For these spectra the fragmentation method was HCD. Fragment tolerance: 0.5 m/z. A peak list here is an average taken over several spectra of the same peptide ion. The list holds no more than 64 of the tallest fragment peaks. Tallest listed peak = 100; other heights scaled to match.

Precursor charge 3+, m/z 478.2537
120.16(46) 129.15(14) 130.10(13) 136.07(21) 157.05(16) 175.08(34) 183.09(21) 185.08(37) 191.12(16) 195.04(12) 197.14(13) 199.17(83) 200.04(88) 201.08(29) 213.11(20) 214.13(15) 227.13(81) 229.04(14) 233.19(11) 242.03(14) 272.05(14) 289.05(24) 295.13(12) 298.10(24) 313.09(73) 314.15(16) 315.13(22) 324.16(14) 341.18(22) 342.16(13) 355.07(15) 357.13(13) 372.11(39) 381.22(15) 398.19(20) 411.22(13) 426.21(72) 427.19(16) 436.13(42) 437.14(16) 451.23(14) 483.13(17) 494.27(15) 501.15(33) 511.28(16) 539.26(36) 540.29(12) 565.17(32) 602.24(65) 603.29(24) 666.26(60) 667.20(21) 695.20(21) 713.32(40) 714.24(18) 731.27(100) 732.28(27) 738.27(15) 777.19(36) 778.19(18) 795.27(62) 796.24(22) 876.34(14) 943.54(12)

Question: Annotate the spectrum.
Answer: a2 = 199.17 | b2 = 227.13 | b4 = 426.21 | y6 = 795.27 | y5 = 666.26 | y3 = 436.13 | b5 = 539.26 | y1 = 175.08 | y4 = 565.17 | y2 = 289.05 | b3 = 298.10 | y6 13C = 796.24 | y5 13C = 667.20 | y6^2 or a4 = 398.19 | b4 13C = 427.19 | y1-H2O = 157.05 | y3 13C = 437.14 | a5 = 511.28 | y2-NH3 = 272.05 | y7-H2O = 876.34 | b5 13C = 540.29

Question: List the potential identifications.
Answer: LLAQLVETEM(+15.99)NR (99%)